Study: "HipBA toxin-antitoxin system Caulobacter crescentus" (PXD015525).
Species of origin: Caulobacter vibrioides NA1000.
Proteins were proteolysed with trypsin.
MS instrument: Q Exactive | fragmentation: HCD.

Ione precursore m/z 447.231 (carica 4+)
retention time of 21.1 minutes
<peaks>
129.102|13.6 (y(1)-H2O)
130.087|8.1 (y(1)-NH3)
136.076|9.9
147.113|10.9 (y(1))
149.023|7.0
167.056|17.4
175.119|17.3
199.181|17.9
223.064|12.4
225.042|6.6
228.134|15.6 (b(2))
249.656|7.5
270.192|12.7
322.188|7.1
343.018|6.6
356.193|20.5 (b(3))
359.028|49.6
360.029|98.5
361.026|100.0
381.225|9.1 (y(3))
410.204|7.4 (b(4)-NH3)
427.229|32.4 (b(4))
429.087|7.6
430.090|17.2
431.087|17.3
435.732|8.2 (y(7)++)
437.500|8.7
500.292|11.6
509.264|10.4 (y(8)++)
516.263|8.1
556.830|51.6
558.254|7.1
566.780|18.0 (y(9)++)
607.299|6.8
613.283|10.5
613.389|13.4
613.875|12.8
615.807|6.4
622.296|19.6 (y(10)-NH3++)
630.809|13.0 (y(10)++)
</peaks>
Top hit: VQQAVQDFFGREPHK (prob. 99%)
Modifications: none; Monoisotopic mass: 1784.8958 Da; Matched intensity: 25%; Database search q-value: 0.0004; Protein match: Chaperone protein DnaK (dnaK, P20442); Protein positions: 344-358; Taxon: Caulobacter vibrioides; Neutral mass: 1784.895 Da